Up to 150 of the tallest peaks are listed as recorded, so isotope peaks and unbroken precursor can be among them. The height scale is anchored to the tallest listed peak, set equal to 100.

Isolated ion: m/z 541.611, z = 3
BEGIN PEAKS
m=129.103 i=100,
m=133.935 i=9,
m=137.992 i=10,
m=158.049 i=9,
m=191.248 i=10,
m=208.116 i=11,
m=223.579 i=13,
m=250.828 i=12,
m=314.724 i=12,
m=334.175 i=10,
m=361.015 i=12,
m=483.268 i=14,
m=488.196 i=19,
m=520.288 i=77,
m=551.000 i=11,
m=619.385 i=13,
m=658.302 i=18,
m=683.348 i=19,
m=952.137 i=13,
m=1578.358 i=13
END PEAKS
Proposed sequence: GLKDEDPGKYPFTR, probability 60%
Assigned peaks:
520.288	y4
683.348	y5
483.268	y8 2+
658.302	b6
488.196	internal KDED

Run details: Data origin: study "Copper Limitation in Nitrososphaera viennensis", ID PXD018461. The sample comes from Nitrososphaera viennensis EN76. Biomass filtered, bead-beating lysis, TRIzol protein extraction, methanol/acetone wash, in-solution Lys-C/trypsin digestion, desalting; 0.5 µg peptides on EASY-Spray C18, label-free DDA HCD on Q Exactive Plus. The sample: strain: EN76; material: cells; treatment: copper limitation (TETA chelator); time: 13 days; extract: TRIzol protein extract. For digestion, trypsin was used. Which instrument? Q Exactive Plus. Peaks come from MaxQuant's processed lists, in which most multiply charged fragments are given as 1+.